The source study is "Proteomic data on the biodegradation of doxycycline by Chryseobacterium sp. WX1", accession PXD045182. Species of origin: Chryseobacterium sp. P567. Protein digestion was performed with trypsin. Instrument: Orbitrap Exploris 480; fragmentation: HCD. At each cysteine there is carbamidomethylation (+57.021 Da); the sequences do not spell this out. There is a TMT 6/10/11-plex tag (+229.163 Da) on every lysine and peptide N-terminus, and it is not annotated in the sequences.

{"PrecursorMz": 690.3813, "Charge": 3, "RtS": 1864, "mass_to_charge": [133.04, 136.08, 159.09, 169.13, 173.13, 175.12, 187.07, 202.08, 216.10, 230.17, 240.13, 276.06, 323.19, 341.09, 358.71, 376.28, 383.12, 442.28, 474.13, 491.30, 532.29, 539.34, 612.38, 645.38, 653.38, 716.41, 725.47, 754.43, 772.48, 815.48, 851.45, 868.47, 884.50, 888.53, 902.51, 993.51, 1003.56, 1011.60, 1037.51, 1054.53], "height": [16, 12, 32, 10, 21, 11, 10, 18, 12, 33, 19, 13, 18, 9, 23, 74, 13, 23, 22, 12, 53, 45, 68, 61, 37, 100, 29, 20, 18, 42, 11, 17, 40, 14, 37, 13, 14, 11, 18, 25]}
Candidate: SNTIAVSIGENTNYK
Chance of being right: 99%
Alternative assignments: none
Molecular formula: C84[13C]8H151N21[15N]2O30
Theoretical neutral mass: 2068.1206 Da
Precursor error: +0.7 ppm
Cleavages seen: 11 of 14
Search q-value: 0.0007
Source protein: VWA domain-containing protein (EU348_05430, A0A411DJY1)
Neutral mass: 2068.122 Da
Peak labels: {"imm Y": 136.08, "internal-GE": 187.07, "internal-NT": 216.10, "whole tag": 230.17, "y1": 376.28, "b3": 532.29, "y2": 539.34, "b4": 645.38, "y3": 653.38, "b5": 716.41, "y4": 754.43, "b6": 815.48, "y5-NH3": 851.45, "y5": 868.47, "b7-H2O": 884.50, "b7": 902.51, "y7-NH3": 1037.51, "y7": 1054.53}